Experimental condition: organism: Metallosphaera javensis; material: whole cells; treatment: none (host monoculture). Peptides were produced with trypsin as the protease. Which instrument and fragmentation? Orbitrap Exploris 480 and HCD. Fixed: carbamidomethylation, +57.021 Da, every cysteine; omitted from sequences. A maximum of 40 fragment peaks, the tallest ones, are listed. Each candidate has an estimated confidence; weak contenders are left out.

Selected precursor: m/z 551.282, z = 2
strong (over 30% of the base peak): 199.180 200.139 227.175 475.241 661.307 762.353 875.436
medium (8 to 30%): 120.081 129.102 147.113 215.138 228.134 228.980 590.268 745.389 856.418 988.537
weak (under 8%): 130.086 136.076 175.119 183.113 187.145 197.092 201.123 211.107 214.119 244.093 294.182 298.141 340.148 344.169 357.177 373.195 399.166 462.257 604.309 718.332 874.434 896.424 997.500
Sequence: NLEPWDSLK [99%]
Formula: C50H76N12O16; Explained intensity: 20%; Backbone bonds with an ion: 4 of 8; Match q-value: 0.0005
Fragment assignments: 129.102 y1-H2O; 130.086 y1-NH3; 147.113 y1; 200.139 a2; 211.107 b2-NH3; 228.134 b2; 340.148 b3-NH3; 357.177 b3; 373.195 y6^2; 462.257 y4; 745.389 y6; 856.418 y7-H2O; 874.434 y7
Probably co-isolated: LLITADGGWR (2+), giving 175.119 y1; 227.175 b2; 475.241 y4; 590.268 y5; 661.307 y6; 762.353 y7; 875.436 y8